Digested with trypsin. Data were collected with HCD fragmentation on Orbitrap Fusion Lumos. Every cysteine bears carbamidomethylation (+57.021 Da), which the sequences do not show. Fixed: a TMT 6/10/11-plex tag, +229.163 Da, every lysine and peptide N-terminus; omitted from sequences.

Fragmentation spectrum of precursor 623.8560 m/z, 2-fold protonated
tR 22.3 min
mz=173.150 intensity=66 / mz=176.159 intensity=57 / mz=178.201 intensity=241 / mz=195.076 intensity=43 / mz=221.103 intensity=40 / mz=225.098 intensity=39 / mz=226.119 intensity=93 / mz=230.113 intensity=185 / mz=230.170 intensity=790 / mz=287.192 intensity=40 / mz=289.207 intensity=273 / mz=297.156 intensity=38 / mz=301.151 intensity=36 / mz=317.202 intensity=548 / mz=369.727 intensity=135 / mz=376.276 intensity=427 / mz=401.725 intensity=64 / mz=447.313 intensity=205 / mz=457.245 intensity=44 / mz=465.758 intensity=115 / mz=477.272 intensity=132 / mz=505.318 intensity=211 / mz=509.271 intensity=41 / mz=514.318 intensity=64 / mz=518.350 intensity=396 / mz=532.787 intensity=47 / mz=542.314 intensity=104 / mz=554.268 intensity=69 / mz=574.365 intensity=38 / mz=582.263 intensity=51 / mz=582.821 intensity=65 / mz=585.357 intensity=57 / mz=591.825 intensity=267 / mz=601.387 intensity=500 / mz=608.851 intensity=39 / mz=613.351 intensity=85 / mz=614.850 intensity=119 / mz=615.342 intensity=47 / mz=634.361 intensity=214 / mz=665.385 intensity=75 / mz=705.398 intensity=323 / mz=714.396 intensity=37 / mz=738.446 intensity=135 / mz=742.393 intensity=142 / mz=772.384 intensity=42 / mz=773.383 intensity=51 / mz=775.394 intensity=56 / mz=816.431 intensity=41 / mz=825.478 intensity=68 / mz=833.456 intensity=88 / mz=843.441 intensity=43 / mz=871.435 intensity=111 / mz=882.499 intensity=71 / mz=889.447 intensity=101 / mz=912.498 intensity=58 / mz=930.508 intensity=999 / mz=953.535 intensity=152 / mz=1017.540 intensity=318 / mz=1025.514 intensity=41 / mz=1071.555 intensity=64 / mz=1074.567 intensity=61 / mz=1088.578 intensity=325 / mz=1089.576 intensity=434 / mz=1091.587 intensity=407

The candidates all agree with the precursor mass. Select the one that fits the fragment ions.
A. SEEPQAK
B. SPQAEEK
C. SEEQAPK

B, i.e. SPQAEEK.

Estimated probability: 0.99
Matched peaks:
- 230.170: cleaved tag
- 289.207: a1
- 297.156: internal PQA
- 317.202: b1
- 376.276: y1
- 457.245: y6-NH3++
- 465.758: y6++
- 505.318: y2
- 514.318: a3
- 542.314: b3
- 585.357: a4
- 613.351: b4
- 614.850: p-H2O++
- 615.342: p-NH3++
- 634.361: y3
- 705.398: y4
- 714.396: a5
- 742.393: b5
- 816.431: y5-NH3
- 833.456: y5
- 843.441: a6
- 871.435: b6
- 912.498: y6-H2O
- 930.508: y6